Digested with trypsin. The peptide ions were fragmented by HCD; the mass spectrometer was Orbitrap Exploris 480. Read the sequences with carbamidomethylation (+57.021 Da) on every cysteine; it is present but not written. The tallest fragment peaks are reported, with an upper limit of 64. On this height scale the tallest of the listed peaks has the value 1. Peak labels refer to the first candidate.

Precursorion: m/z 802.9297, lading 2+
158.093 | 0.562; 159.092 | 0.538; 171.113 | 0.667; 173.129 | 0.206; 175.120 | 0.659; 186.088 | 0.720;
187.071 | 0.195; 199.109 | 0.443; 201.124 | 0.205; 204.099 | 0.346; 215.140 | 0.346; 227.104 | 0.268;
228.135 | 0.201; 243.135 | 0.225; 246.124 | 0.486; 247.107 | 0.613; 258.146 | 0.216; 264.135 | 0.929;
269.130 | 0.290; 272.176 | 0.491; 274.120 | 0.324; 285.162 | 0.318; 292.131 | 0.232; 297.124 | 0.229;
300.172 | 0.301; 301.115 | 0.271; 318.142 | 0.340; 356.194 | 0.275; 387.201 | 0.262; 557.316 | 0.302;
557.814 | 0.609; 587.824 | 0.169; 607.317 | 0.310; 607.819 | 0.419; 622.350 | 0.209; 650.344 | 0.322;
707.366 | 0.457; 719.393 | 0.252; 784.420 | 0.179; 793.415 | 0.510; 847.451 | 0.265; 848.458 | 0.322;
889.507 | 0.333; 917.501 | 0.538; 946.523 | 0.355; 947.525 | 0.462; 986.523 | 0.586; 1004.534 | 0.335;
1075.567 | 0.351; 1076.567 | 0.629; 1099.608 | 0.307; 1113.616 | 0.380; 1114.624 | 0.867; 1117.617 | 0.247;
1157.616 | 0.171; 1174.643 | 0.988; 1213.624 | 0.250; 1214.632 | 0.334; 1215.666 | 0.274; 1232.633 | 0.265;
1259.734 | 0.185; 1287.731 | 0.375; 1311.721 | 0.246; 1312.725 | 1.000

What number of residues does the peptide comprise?
Residues: 15.

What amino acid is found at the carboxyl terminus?
Asparagine (N)

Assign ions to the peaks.
ion	m/z
y2 +AN	204.10
y3 +N	318.14
b2 +WL	300.17
b5 +VNH	650.34
b6 +G	707.37
b8 +PI	917.50
b9 +S	1004.53
b10 +I	1117.62
b11 +G	1174.64
b11 2+	587.82
b12 +I	1287.73
y2-H2O	186.09
y2-NH3	187.07
y3-NH3	301.12
y8-NH3	784.42
y11-NH3	1075.57
b9-H2O	986.52
b10-H2O	1099.61
b11-NH3	1157.62
a2	272.18
a5	622.35
a8	889.51
a12	1259.73
int(SIG)	258.15
int(GINA)	356.19
imm(W)	159.09

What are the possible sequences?
WLVNHGPISIGINAN
Match confidence: very high, 99%

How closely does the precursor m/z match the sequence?
A theoretical m/z of 802.9308 puts the error at -1.4 ppm.

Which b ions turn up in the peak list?
b2, b5, b6, b8, b9, b10, b11 and b12.

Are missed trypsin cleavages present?
Zero.